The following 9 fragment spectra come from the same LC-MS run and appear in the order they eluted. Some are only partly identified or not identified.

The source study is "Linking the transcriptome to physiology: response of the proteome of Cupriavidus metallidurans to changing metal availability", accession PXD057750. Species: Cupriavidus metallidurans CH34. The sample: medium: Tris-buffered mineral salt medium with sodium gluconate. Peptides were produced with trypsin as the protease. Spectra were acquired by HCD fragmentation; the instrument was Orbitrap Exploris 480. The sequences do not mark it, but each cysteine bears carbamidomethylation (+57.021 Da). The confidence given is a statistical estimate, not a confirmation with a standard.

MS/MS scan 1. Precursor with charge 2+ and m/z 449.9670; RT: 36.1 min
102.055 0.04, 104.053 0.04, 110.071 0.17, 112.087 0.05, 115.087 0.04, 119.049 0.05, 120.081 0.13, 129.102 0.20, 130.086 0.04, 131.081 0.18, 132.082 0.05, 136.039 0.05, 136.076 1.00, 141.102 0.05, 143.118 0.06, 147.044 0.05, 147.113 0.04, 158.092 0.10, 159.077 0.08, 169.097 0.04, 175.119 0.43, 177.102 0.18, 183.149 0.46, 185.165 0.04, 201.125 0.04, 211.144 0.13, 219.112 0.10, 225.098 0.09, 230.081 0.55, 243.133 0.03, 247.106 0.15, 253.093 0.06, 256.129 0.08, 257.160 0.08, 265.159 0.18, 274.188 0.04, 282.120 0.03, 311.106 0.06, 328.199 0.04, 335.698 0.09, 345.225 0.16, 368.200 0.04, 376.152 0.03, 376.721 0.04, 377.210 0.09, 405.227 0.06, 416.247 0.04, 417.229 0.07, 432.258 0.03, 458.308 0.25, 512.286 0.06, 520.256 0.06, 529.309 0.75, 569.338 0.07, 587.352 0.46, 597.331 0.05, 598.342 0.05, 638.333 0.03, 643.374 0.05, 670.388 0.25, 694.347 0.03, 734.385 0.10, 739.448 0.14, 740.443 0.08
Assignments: nothing assigned
Call: unassigned

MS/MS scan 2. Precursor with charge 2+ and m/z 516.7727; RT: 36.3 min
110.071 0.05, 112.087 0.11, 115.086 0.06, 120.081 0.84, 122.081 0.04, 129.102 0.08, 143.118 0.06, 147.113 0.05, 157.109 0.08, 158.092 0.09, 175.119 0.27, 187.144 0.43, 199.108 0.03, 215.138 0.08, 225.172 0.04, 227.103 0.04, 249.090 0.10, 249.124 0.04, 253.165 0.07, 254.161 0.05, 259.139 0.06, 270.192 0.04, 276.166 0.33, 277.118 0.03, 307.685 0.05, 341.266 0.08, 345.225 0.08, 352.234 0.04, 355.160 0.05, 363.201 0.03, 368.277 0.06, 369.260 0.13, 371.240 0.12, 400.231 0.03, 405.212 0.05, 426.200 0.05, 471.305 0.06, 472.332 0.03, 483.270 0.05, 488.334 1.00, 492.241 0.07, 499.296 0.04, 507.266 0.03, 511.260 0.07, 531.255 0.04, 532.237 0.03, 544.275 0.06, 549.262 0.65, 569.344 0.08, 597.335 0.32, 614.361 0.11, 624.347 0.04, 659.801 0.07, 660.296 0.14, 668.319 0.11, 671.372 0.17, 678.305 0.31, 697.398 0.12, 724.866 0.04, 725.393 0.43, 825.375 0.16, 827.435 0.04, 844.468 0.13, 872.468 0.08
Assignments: nothing assigned
Call: not identified

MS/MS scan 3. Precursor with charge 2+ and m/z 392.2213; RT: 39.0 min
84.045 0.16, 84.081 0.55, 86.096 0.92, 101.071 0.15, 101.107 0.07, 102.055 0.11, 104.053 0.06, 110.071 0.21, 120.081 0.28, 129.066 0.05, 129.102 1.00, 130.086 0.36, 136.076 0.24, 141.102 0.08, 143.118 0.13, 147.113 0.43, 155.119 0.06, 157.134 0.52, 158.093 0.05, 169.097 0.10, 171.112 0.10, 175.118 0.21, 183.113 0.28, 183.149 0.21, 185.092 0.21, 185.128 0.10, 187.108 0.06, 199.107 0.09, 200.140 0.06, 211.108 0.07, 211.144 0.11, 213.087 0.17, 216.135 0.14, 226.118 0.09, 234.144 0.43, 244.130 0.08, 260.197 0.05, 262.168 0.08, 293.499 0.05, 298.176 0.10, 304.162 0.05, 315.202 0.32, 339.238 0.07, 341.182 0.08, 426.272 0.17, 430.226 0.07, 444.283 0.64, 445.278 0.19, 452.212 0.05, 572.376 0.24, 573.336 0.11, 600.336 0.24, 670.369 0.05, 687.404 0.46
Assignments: 147.113 (y1), 260.197 (y2), 445.278 (y4), 573.336 (y6), 211.108 (b2), 129.102 (y1-H2O), 130.086 (y1-NH3), 84.045 (a1), 183.113 (a2), 84.081 (imm(K-NH3)), 86.096 (imm(L/I)), 101.071 (imm(Q)), 101.107 (imm(K))
Call: (-17.03)-QVGAANLK
Confidence in the match: 60%
Lower-ranked matches: none close

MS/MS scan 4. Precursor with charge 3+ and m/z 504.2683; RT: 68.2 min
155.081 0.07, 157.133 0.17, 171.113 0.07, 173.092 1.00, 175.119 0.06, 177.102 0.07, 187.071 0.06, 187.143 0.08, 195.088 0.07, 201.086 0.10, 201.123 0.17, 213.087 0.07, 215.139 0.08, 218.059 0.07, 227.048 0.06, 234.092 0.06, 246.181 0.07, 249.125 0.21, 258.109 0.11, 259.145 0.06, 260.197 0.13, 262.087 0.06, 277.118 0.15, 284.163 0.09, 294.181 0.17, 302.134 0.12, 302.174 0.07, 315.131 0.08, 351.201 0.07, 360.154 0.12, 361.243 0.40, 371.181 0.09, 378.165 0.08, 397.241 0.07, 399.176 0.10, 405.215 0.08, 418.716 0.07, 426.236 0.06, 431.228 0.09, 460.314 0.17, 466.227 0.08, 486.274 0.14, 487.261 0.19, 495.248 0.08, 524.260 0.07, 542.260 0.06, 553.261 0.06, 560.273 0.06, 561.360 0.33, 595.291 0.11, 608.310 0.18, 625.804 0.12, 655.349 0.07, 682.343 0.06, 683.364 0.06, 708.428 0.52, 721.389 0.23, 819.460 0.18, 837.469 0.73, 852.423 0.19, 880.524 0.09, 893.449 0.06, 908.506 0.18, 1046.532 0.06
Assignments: nothing assigned
Call: unassigned

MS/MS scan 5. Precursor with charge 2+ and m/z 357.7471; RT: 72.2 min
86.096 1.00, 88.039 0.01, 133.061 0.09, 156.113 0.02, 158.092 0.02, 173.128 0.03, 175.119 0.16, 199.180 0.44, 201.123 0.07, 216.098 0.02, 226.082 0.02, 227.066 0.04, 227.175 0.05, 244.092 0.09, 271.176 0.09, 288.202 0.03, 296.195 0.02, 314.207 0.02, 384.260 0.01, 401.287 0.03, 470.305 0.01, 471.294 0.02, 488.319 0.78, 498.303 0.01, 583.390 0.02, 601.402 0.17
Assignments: 601.402 (y6), 384.260 (b4), 201.123 (y2-NH3), 314.207 (y3-NH3), 296.195 (b3-NH3), 271.176 (int. KAA), 86.096 (imm(L/I))
Call: LKAAIAK
Confidence in the match: 30%
Lower-ranked matches: none close

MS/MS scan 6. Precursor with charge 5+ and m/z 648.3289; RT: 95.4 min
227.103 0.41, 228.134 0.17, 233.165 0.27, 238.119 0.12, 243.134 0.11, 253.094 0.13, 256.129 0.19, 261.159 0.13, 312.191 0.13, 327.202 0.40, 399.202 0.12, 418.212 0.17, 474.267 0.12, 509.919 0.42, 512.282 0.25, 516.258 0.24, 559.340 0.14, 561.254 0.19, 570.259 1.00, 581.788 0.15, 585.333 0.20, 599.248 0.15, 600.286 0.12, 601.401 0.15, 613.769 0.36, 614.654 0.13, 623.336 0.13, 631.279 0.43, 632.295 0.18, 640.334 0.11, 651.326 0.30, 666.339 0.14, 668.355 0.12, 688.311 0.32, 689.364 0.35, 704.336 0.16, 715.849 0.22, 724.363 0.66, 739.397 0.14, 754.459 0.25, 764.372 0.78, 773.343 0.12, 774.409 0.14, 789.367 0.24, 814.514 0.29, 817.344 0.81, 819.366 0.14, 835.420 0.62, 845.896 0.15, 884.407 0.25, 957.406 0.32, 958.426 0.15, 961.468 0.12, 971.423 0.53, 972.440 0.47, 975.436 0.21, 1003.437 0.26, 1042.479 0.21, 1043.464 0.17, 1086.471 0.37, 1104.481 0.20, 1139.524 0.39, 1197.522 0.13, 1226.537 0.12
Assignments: nothing assigned
Call: unknown

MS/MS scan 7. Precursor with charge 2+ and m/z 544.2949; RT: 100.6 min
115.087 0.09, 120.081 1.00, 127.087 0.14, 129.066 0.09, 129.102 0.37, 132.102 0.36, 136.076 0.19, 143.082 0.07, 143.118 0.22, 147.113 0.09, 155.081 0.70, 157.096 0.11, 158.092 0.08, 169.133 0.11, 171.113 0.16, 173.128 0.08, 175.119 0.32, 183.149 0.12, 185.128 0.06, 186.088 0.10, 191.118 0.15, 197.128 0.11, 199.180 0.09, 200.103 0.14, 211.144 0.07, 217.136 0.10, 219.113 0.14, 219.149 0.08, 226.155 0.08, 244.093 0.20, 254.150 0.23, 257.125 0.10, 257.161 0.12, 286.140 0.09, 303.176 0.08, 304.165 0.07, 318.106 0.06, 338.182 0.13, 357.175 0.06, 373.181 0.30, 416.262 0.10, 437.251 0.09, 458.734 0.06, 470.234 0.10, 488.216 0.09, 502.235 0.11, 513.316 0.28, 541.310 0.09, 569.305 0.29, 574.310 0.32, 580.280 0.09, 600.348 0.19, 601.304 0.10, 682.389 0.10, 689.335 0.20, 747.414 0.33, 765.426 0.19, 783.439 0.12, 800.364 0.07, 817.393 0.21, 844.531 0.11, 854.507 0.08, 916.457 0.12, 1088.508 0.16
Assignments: 132.102 (y1), 171.113 (b2), 286.140 (b3), 357.175 (b4), 488.216 (b5), 601.304 (b6), 143.118 (a2)
Call: VADAMLAQGVI
Confidence in the match: 85%
Lower-ranked matches: none close
Matched intensity: 10%; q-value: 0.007; Protein's organism: Cupriavidus metallidurans

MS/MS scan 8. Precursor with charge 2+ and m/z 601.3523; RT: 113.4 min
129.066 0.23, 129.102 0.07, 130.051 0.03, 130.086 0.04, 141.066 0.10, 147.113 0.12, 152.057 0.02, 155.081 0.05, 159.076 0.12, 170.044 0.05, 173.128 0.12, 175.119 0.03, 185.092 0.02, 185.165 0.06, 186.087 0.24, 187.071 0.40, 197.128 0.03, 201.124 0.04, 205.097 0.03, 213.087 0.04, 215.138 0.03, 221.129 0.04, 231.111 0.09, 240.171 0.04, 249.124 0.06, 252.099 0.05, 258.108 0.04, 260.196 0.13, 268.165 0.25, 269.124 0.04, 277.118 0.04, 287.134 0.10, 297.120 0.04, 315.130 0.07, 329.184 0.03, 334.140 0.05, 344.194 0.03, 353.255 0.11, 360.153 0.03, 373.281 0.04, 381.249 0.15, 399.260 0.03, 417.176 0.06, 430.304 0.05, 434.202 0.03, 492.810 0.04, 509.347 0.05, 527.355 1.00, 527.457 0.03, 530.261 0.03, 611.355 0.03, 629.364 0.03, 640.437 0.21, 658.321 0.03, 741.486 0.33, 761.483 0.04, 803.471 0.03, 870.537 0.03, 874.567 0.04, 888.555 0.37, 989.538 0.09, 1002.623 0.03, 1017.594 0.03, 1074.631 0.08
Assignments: nothing assigned
Call: unknown
Seems to contain ions of: GAGEFTLPGLLK, charge 2, m/z 601.84; its peaks: 129.066 (b2), 147.113 (y1), 186.087 (b3), 260.196 (y2), 315.130 (b4), 373.281 (y3), 430.304 (y4), 527.355 (y5), 640.437 (y6), 741.486 (y7), 888.555 (y8), 1017.594 (y9)

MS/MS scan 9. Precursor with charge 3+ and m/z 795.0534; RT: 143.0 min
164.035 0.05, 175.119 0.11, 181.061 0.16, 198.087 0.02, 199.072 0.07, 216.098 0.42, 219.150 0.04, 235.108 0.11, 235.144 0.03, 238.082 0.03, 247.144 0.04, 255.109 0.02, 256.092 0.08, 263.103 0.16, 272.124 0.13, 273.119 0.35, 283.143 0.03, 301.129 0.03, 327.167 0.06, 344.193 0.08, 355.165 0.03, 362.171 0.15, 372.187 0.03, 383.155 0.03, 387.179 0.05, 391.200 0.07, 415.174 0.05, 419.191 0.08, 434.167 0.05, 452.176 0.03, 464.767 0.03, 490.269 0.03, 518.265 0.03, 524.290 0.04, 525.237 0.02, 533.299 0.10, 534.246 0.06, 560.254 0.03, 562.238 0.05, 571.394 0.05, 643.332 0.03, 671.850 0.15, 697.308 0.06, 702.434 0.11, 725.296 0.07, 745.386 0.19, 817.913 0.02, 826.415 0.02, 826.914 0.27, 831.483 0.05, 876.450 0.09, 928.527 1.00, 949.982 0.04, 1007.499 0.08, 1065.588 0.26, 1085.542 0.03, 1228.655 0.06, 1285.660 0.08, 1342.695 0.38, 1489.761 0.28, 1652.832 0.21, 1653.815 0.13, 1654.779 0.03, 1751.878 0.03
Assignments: nothing assigned
Call: none found
Seems to contain ions of: SQGVDFVYFGGYHPEMGLLLR, charge 3, m/z 795.73; its peaks: 175.119 (y1), 216.098 (b2), 273.119 (b3), 372.187 (b4), 571.394 (y5), 702.434 (y6), 928.527 (y8), 1065.588 (y9), 1228.655 (y10), 1342.695 (y12), 1489.761 (y13), 1652.832 (y14)